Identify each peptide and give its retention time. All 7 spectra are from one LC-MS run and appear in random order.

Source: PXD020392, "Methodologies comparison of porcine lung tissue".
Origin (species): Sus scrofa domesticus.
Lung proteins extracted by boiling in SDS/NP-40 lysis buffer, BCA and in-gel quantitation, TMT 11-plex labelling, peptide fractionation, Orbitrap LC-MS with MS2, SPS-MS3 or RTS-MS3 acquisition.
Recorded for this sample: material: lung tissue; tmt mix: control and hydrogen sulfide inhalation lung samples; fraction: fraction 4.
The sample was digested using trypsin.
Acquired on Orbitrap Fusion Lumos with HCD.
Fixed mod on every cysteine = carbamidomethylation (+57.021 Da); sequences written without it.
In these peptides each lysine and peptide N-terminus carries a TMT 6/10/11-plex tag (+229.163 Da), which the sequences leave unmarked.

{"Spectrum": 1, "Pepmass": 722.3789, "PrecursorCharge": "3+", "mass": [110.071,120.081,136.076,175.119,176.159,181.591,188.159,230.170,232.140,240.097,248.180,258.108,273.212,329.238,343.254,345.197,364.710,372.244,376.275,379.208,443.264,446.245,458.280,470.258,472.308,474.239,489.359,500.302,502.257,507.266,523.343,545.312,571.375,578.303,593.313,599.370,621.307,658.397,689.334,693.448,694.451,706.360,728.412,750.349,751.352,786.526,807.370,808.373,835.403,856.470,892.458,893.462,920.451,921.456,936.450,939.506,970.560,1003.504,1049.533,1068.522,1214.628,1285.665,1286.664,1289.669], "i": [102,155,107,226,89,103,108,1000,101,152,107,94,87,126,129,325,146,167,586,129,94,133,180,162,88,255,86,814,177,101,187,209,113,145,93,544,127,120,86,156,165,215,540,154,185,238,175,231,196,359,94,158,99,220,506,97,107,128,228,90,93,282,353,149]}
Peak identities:
mz,ion
230.170,intact tag
500.302,b3
599.370,b4
728.412,b5
936.450,y8
856.470,b6
1049.533,y9
175.119,y1
706.360,y6
835.403,y7
372.244,b2
120.081,imm(F)
578.303,y5
379.208,y3
1003.504,b7
571.375,a4
232.140,y2
507.266,y4
939.506,b7-CH4SO
472.308,a3
273.212,a1
689.334,y6-NH3
Peptide call: AAQVEQM[Oxidation]LLTEQAQFGR (confidence 0.99)
RT: 138.0 min

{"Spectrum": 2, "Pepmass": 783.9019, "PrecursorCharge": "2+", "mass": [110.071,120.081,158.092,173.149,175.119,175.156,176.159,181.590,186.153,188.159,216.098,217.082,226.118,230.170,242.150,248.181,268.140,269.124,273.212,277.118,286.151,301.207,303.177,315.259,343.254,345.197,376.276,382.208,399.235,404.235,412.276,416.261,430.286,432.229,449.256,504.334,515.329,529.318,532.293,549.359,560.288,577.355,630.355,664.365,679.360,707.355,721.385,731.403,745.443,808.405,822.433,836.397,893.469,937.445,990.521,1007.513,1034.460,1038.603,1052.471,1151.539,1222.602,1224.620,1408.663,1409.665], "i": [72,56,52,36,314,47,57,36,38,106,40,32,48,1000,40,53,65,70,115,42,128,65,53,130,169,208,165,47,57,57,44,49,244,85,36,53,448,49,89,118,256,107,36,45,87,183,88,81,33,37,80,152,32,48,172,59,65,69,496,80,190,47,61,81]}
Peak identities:
mz,ion
230.170,intact tag
1052.471,b7
515.329,y4
175.119,y1
560.288,b3
345.197,b1
1222.602,y10
707.355,b4
836.397,b5
286.151,y2-NH3
532.293,a3
679.360,a4
432.229,b2
731.403,y6
1151.539,b8
1034.460,b7-H2O
1007.513,y8
399.235,y3-NH3
404.235,a2
120.081,imm(F)
303.177,y2
158.092,y1-NH3
416.261,y3
937.445,b6
277.118,internal-FE
216.098,internal-SQ
242.150,internal-LQ
808.405,a5
630.355,y5
217.082,internal-TD
Peptide call: DSQFETDVLQR (confidence 0.99)
RT: 104.7 min

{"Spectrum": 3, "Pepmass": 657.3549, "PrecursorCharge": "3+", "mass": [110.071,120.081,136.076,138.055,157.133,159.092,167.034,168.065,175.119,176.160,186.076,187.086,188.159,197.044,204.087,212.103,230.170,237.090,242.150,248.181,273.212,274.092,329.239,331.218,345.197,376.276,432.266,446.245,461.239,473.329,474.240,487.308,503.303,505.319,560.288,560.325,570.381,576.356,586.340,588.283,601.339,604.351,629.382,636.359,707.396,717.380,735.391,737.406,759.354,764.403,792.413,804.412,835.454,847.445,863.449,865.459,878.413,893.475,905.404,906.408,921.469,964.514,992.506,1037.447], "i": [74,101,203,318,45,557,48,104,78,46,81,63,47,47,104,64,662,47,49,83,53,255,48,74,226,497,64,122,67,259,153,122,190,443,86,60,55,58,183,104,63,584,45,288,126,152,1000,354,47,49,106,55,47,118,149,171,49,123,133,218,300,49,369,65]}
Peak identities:
mz,ion
735.391,b5
230.170,intact tag
604.351,b4
159.092,imm(W)
376.276,y1
505.319,y2
992.506,b7
737.406,y4
921.469,b6
636.359,y3
503.303,b3
586.340,b4-H2O
865.459,y5
474.240,internal-LQTM
717.380,b5-H2O
707.396,a5
893.475,a6
487.308,y2-H2O
331.218,b1
432.266,b2
576.356,a4
964.514,a7
242.150,internal-LQ
Peptide call: TTATMWALQTMEK (confidence 0.99)
RT: 143.1 min

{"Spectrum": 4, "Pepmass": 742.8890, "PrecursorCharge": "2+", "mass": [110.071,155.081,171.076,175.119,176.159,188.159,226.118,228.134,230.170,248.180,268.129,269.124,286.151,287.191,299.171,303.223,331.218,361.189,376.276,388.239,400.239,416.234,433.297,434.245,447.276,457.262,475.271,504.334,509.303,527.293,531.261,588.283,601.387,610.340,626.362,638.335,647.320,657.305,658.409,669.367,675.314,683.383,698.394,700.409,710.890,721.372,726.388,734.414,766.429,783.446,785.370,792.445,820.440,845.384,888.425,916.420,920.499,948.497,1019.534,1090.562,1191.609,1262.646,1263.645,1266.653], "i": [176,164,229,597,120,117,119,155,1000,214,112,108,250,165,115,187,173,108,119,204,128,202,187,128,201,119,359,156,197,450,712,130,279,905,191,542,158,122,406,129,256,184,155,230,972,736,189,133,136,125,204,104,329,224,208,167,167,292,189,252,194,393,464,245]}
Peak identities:
mz,ion
230.170,intact tag
710.890,parent-CH4SO^2+
610.340,a4
721.372,b5-CH4SO
175.119,y1
638.335,b4
475.271,b3
820.440,b6-CH4SO
948.497,b7-CH4SO
1090.562,y10-CH4SO
286.151,y2-NH3
700.409,y6
388.239,b2
785.370,b5
447.276,a3
1019.534,b8-CH4SO
303.223,a1
683.383,y6-NH3
331.218,b1
783.446,y7-CH4SO
457.262,b3-H2O
Peptide call: TGSYM[Oxidation]VQAVQR (confidence 0.99)
RT: 64.3 min

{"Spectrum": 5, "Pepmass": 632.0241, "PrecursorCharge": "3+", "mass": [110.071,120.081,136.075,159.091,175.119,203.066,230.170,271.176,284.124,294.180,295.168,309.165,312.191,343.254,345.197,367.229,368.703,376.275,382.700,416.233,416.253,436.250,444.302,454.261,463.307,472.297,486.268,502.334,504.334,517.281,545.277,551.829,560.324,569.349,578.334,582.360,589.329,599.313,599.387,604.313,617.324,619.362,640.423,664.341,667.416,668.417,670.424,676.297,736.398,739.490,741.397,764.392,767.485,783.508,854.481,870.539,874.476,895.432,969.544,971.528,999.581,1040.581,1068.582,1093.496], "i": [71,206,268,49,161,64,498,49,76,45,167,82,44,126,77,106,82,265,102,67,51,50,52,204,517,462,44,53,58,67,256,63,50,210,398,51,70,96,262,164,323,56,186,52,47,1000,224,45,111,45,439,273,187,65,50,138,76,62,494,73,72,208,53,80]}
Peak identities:
mz,ion
668.417,b4
463.307,y2
230.170,intact tag
969.544,b7
472.297,b2
741.397,y4
578.334,y3
136.075,imm(Y)
376.275,y1
569.349,b3
1040.581,b8
454.261,y6-H2O^2+
767.485,b5
640.423,a4
343.254,b1
203.066,internal-SD
444.302,a2
560.324,y3-H2O
854.481,y5
739.490,a5
Peptide call: LEPVVSDAIYDSK (confidence 0.99)
RT: 135.0 min

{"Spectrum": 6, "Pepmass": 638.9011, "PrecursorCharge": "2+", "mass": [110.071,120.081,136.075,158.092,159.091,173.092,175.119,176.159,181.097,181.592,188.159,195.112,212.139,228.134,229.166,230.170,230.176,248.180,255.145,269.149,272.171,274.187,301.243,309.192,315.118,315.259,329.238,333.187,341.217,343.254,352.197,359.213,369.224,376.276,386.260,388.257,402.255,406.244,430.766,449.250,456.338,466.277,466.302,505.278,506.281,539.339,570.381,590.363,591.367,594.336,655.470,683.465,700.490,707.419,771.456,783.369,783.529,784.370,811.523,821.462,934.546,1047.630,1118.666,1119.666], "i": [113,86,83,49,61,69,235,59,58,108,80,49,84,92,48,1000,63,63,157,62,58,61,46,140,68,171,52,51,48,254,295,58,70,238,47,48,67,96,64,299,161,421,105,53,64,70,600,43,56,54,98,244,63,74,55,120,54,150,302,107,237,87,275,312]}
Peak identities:
mz,ion
230.170,intact tag
570.381,b3
466.277,y4
811.523,b5
449.250,y4-NH3
352.197,y3-NH3
343.254,b1
683.465,b4
934.546,y8
175.119,y1
315.259,a1
456.338,b2
255.145,y2-NH3
821.462,y7
655.470,a4
228.134,internal-LN
707.419,y6
369.224,y3
272.171,y2
594.336,y5
783.529,a5
158.092,y1-NH3
195.112,internal-PP
341.217,internal-LNI
Peptide call: LLNIQPPPR (confidence 0.99)
RT: 109.6 min

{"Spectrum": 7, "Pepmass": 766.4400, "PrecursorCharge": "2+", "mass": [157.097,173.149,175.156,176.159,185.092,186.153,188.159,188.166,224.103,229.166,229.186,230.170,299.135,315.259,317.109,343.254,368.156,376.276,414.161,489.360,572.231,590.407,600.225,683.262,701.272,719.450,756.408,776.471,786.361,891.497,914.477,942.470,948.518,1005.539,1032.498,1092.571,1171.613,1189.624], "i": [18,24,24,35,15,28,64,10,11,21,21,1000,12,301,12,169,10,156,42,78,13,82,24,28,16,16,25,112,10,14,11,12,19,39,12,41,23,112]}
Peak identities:
mz,ion
230.170,intact tag
315.259,a1
343.254,b1
376.276,y1
776.471,y5
1189.624,y10
590.407,y3
489.360,y2
414.161,internal-PSGGD
1092.571,y9
1005.539,y8
756.408,b6
1171.613,y10-H2O
948.518,y7
157.097,internal-PS-CO
719.450,y4
185.092,internal-PS
891.497,y6
942.470,b8
317.109,internal-SGGD
299.135,internal-PSGG
914.477,a8
Peptide call: IPSGGDGETLK (confidence 0.99)
RT: 91.7 min